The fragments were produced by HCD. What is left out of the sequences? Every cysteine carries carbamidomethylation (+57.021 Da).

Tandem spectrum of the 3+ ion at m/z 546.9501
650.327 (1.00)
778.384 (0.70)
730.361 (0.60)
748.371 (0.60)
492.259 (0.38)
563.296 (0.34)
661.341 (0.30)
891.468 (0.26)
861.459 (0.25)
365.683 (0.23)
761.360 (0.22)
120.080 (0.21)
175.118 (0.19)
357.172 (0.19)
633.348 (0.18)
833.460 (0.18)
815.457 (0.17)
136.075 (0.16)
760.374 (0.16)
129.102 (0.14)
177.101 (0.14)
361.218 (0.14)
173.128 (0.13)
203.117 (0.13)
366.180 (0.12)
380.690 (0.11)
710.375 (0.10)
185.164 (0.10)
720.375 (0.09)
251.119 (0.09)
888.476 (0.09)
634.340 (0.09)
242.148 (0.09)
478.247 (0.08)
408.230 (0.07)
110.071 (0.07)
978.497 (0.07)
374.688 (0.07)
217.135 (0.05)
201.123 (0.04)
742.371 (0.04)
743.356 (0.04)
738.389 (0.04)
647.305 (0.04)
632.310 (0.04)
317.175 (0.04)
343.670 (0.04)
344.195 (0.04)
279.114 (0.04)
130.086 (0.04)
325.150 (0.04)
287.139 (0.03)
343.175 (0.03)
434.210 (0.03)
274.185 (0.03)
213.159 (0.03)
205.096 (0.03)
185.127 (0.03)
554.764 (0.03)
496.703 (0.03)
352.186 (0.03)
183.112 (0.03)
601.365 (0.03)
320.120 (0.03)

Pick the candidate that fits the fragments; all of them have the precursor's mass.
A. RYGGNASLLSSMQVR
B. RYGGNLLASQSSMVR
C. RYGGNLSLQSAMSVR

Answer: C

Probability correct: 0.99
Annotation:
m/z 136.075: imm Y
m/z 173.128: internal-LS-CO
m/z 175.118: y1
m/z 183.112: internal-LS-H2O
m/z 201.123: internal-LS
m/z 242.148: internal-LQ
m/z 274.185: y2
m/z 344.195: y3-NH3
m/z 361.218: y3
m/z 365.683: b7-H2O++
m/z 366.180: b7-NH3++
m/z 374.688: b7++
m/z 380.690: y7-H2O++
m/z 434.210: b4
m/z 492.259: y4
m/z 563.296: y5
m/z 632.310: y6-H2O
m/z 633.348: a6
m/z 650.327: y6
m/z 661.341: b6
m/z 720.375: a7
m/z 730.361: b7-H2O
m/z 748.371: b7
m/z 760.374: y7-H2O
m/z 761.360: y7-NH3
m/z 778.384: y7
m/z 833.460: a8
m/z 861.459: b8
m/z 891.468: y8
m/z 978.497: y9